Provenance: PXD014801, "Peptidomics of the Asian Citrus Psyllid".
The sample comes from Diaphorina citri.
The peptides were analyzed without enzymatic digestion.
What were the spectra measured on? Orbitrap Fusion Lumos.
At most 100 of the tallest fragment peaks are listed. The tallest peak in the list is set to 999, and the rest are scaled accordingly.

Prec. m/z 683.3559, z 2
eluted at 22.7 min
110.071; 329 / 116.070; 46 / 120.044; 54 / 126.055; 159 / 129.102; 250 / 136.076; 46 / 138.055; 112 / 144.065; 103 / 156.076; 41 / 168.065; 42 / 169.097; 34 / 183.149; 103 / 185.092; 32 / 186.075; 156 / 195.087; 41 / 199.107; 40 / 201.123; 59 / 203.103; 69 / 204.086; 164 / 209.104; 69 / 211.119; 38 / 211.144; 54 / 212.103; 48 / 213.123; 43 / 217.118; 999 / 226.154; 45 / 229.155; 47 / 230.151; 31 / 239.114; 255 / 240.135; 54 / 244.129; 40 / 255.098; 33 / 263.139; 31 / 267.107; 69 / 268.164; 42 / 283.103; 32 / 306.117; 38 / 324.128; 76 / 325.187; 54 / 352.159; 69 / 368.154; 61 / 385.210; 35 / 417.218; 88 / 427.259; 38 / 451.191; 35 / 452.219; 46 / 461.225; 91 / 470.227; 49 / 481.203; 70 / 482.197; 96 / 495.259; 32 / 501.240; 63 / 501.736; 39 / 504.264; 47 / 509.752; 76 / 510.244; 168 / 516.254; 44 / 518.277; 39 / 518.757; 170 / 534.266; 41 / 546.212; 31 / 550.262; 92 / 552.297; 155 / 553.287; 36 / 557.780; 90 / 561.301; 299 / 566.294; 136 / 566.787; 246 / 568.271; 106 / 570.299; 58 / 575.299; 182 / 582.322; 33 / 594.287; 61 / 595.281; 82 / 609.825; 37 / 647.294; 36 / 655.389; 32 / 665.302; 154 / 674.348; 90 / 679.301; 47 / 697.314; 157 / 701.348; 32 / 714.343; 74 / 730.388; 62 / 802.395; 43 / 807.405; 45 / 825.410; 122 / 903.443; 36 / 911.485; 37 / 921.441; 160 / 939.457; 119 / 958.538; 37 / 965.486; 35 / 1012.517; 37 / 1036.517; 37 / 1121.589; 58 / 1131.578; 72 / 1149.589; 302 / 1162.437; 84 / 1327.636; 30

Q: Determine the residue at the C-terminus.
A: The residue is threonine (T).

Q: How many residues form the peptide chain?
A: Its length is 12 residues.

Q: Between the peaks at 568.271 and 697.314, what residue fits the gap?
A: Measured gap 129.043 versus residue mass 129.043: a match to glutamate (E).

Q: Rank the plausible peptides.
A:
1. HTETVEKNPLPT [very strong, 99%]

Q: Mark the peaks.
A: {"Imm-H": 110.071, "PL-CO internal": 183.149, "y2-H2O": 199.107, "TV internal": 201.123, "a2": 211.119, "PL internal": 211.144, "NP internal": 212.103, "y2": 217.118, "b2": 239.114, "NPL internal": 325.187, "b3": 368.154, "y4": 427.259, "b4-H2O": 451.191, "b8-H2O++": 461.225, "b8++": 470.227, "b9-H2O++": 509.752, "b9-NH3++": 510.244, "b9++": 518.757, "b5-H2O": 550.262, "b10-H2O++": 566.294, "b10-NH3++": 566.787, "b5": 568.271, "b10++": 575.299, "prec-H2O++": 674.348, "b6-H2O": 679.301, "b6": 697.314, "b7-H2O": 807.405, "b7": 825.410, "b8-H2O": 921.441, "b8": 939.457, "a10": 1121.589, "b10-H2O": 1131.578, "b10": 1149.589}